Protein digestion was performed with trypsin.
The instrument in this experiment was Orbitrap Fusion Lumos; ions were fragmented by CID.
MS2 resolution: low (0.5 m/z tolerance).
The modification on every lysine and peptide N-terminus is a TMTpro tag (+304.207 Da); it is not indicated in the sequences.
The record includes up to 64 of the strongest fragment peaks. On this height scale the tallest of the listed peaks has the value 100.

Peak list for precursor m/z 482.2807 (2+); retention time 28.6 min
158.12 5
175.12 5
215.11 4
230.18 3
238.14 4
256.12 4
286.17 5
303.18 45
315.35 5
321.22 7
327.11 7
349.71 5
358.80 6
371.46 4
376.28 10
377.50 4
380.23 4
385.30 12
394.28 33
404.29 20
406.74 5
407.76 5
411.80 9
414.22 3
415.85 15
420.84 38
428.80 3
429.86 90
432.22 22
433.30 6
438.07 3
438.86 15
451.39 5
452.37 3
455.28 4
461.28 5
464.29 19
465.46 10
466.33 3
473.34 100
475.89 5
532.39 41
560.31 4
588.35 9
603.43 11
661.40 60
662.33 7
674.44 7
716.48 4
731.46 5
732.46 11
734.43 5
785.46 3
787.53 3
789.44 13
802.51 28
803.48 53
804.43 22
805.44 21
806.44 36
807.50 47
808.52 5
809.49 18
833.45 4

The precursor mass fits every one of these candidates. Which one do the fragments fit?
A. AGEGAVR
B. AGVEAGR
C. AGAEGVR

Answer: B

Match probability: 0.98
Annotation:
473.34	parent-18^2+
661.40	b4
303.18	y3
532.39	b3
432.22	y4
789.44	b6
732.46	b5
376.28	b1
588.35	y6
662.33	b4 iso1
433.30	b2
175.12	y1
158.12	y1-17
215.11	y2-17
414.22	y4-18